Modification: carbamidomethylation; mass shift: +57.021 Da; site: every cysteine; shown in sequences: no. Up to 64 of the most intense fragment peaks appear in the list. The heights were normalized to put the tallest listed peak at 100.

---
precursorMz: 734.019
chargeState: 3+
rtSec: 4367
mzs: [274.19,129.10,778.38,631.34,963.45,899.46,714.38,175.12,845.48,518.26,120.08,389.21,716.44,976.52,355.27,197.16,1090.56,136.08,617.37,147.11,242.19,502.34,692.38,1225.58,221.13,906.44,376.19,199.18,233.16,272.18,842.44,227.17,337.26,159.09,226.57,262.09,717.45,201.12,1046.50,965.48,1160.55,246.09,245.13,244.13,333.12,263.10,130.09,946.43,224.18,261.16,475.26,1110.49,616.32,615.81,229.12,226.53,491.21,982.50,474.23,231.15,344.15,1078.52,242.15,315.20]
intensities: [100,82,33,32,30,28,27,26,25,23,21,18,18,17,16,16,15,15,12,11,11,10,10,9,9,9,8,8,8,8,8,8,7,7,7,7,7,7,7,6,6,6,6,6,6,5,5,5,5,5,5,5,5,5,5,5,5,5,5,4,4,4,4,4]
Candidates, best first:
- KLIFDVEMNM[+15.9949]GQM[+15.9949]LEDVR [99%]
Modifications: oxidation on M10 and oxidation on M13; Molecular formula: C93H154N24O31S3; Monoisotopic mass: 2199.0374 Da; Matched intensity: 70%; Backbone bonds with an ion: 16 of 17; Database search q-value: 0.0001; Protein match: 2-oxoacid:ferredoxin oxidoreductase, alpha subunit (Ferpe_0349, H9UAE7); Residues: 301-318; Measured neutral mass: 2199.035 Da; Order taken from the database: K1-L2
Marked peaks:
y2: 274.19
y6: 778.38
y5: 631.34
y8: 963.45
y8-CH4SO: 899.46
y6-CH4SO: 714.38
y1: 175.12
b7: 845.48
y4: 518.26
Imm-F: 120.08
y3: 389.21
b6: 716.44
b8: 976.52
b3: 355.27
b9: 1090.56
b5: 617.37
b2: 242.19
b4: 502.34
y7: 906.44
int. IFD: 376.19
int. LI-CO: 199.18
int. IF-CO: 233.16
y7-CH4SO: 842.44
int. LI: 227.17
b3-H2O: 337.26
int. NM[+15.9949]: 262.09
int. VE-CO: 201.12
y9-CH4SO: 1046.50
int. MN: 246.09
int. M[+15.9949]GQ: 333.12
int. FD: 263.10
y8-NH3: 946.43
b2-H2O: 224.18
int. IF: 261.16
int. IFDV: 475.26
y9: 1110.49
int. VE: 229.12
int. DVE: 344.15

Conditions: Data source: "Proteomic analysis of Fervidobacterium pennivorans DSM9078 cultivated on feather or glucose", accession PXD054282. Sample organism: Fervidobacterium pennivorans DSM 9078. Experimental condition: strain: DSM 9078; genome: CP003260. The digestion used trypsin. Mass spectrometer: Orbitrap Exploris 480.